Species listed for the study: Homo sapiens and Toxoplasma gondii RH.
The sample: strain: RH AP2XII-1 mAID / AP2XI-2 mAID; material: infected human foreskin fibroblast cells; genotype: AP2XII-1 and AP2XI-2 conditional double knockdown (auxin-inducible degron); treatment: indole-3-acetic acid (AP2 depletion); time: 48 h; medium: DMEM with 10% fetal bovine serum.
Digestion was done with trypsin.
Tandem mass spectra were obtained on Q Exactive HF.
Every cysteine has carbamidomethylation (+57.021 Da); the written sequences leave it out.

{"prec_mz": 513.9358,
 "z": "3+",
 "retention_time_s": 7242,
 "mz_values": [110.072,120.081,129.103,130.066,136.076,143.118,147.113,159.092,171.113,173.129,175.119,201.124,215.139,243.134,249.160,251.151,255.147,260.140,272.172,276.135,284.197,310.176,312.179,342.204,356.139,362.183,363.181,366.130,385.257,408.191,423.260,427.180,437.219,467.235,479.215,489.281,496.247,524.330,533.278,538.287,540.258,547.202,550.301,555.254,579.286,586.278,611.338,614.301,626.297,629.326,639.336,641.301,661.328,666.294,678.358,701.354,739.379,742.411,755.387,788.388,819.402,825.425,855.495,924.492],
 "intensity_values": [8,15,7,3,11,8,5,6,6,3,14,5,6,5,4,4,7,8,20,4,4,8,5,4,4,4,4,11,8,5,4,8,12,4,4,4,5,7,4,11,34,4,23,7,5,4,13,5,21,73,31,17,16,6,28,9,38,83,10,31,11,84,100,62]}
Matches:
1. M[+15.9949]AHALVLSYDLYK	99%
Formula: C71H110N16O20S
Calculated mass: 1538.7803 Da
Mass error: +3.4 ppm
Explained intensity: 19%
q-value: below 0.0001
Protein's organism: Toxoplasma gondii
Labelled peaks:
y1 147.113
y2 310.176
y3 423.260
y4 538.287
y5 701.354
y6 788.388
b3 356.139
b4 427.180
b5 540.258
b6 639.336
y1-18 129.103
a6 611.338
immonium H 110.072
immonium Y 136.076
Probable second peptide in the scan: AVLLDLEPR, charge 2, m/z 513.31; its peaks: b2 171.113, y1 175.119, y2 272.172, b3 284.197, y5 629.326, y6 742.411, y7 855.495